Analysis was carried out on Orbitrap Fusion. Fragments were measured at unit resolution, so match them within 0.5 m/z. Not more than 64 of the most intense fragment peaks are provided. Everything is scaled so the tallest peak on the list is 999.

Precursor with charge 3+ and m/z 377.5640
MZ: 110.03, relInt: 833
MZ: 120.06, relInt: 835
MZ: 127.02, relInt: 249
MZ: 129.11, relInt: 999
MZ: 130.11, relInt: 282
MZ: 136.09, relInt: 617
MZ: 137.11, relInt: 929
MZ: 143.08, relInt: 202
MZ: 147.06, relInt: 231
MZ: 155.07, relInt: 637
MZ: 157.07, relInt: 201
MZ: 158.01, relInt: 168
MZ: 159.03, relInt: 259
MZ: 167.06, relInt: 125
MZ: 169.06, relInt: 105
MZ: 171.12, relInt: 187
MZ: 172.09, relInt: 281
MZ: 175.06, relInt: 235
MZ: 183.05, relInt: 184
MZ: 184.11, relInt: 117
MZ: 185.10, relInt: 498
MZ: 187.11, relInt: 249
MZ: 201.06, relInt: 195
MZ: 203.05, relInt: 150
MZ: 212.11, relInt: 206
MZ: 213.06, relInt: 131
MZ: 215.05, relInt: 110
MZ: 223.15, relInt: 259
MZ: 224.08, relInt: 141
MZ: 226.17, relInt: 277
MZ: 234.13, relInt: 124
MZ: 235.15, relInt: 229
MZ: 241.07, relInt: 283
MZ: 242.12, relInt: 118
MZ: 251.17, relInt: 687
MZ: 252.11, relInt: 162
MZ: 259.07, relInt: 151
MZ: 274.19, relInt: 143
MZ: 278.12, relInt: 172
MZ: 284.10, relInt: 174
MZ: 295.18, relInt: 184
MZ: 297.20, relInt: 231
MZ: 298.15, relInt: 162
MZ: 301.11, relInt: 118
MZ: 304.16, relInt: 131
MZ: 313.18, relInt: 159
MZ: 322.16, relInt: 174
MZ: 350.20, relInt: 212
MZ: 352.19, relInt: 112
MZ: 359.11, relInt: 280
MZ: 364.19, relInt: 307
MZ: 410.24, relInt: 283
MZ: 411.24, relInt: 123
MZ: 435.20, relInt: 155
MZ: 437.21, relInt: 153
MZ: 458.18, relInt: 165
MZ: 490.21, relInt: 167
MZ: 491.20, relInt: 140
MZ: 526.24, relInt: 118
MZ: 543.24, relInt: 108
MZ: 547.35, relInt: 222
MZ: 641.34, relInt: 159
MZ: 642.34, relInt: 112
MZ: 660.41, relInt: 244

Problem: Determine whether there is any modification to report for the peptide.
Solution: Yes - a heavy SILAC label on K11.

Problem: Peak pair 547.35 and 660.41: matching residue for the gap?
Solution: Subtraction gives 113.06, which matches the residue mass of leucine or isoleucine (L/I) (113.08).

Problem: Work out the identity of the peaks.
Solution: 110.03 = Imm-H, 137.11 = y1-H2O, 155.07 = y1, 171.12 = b2, 226.17 = y2, 274.19 = y5++, 297.20 = y3, 410.24 = y4, 547.35 = y5, 660.41 = y6

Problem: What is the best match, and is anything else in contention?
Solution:
  LGNSVLHLAAK(+8.01): near certain, 99%

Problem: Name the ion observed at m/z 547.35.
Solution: What appears at m/z 547.35 is y5, namely the last 5 residues (HLAAK), charge 1+.

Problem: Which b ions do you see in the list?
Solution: b2.

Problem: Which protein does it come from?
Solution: Nuclear factor NF-kappa-B p105 subunit (NFKB1, P19838), residues 614 to 624.